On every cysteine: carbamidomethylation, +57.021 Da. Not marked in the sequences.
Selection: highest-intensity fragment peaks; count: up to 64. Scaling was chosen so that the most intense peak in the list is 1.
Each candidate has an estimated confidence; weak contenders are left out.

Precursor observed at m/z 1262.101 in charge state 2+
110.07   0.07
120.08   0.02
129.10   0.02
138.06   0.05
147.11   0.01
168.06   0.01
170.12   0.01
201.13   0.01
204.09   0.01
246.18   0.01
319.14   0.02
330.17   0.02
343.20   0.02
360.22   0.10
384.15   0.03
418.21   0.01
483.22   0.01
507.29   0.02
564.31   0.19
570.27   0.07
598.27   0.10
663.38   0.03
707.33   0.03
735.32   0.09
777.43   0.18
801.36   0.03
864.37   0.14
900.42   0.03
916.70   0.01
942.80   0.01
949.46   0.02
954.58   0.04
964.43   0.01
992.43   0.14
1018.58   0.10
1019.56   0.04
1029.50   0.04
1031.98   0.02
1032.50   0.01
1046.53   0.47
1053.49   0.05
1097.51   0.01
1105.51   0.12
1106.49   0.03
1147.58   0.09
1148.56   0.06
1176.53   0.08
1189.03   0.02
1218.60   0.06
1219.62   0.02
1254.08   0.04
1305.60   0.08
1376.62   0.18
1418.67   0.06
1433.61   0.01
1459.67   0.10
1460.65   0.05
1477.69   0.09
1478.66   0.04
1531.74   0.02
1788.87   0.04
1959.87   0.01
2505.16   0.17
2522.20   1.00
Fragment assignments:
- y1, 147.11
- y2, 246.18
- y3, 360.22
- y4, 507.29
- y5, 564.31
- y6, 663.38
- y7, 777.43
- y9, 949.46
- y10, 1046.53
- y11, 1147.58
- y12, 1218.60
- y14, 1418.67
- y17, 1788.87
- y20++, 1097.51
- b2, 201.13
- b3, 330.17
- b5, 598.27
- b6, 735.32
- b7, 864.37
- b8, 992.43
- b9, 1105.51
- b10, 1176.53
- b11, 1305.60
- b12, 1376.62
- b13, 1477.69
- b18, 1959.87
- b22++, 1189.03
- y1-H2O, 129.10
- y3-NH3, 343.20
- y10-NH3, 1029.50
- b13-H2O, 1459.67
- b13-NH3, 1460.65
- a5, 570.27
- a6, 707.33
- a8, 964.43
- a10, 1148.56
- int. GFN, 319.14
- int. PGDN, 384.15
- int. NVGF, 418.21
- int. PGDNV, 483.22
- immonium H, 110.07
- immonium F, 120.08
Candidate: SIEMHHEQLAEATPGDNVGFNVK - 99%
Mods: none
Chemical formula: C108H167N31O37S
Theoretical neutral mass: 2522.1860 Da
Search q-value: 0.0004
Stretches of unproven order: S1-I2, M4-H5, G15-D16

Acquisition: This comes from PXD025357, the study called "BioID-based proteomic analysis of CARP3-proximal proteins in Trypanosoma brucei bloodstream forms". The sample was sourced from Trypanosoma brucei. For digestion, trypsin was used. The data come from Q Exactive. Multiply charged fragments may be listed at their singly charged m/z, since the data were charge-deconvoluted.